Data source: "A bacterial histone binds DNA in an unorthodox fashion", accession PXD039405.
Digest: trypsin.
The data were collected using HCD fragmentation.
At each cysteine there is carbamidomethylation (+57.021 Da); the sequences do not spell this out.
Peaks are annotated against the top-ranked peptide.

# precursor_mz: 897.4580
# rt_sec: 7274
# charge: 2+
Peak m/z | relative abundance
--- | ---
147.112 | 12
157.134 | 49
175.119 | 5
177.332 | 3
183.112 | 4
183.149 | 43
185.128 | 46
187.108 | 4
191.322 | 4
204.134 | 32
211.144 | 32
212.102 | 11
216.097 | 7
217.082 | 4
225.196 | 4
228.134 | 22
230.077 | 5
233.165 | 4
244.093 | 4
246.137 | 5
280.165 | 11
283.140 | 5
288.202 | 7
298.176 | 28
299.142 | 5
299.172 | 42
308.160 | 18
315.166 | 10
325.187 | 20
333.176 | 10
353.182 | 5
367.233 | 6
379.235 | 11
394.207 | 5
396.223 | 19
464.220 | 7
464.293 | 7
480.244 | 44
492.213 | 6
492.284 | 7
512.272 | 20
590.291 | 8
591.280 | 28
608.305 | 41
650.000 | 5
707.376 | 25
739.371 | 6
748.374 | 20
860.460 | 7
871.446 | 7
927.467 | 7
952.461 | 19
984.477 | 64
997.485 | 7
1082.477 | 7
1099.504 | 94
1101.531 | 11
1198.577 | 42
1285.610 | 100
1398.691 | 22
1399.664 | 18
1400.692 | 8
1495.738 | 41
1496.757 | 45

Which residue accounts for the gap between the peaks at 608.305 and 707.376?
Gap 99.071: valine (V), residue mass 99.068.

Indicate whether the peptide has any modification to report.
Negative.

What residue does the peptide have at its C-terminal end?
That is lysine (K).

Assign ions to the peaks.
147.112 y1 +K, 204.134 y2 +G, 333.176 y3 +E, 480.244 y4 +F, 608.305 y5 +Q, 707.376 y6 +V, 927.467 y8 +GY, 984.477 y9 +G, 1099.504 y10 +D, 1198.577 y11 +V, 1285.610 y12 +S, 1398.691 y13 +L, 1495.738 y14 +P, 748.374 y14(2+), 185.128 b2 +AL, 299.172 b3 +N, 396.223 b4 +P, 187.108 y2-NH3, 315.166 y3-H2O, 590.291 y5-H2O, 591.280 y5-NH3, 1082.477 y10-NH3, 739.371 y14-H2O(2+), 492.284 b5-NH3, 157.134 a2, 183.149 PL-CO internal, 211.144 PL internal, 212.102 NP internal, 228.134 LN internal, 230.077 DGG internal, 280.165 PLS-H2O internal, 298.176 PLS internal, 325.187 LNP internal, 512.272 PLSVD internal

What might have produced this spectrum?
ALNPLSVDGGYVQFEGK (99%)

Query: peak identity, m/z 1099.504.
The ion observed at m/z 1099.504 is y10. It represents the last 10 residues (DGGYVQFEGK), charge 1+.

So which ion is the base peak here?
The m/z 1285.610 peak is y12, meaning the last 12 residues (SVDGGYVQFEGK), charge 1+.

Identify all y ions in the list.
y1, y2, y3, y4, y5, y6, y8, y9, y10, y11, y12, y13 and y14.

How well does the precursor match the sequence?
By calculation the m/z is 897.4571, which means an error of +1.0 ppm.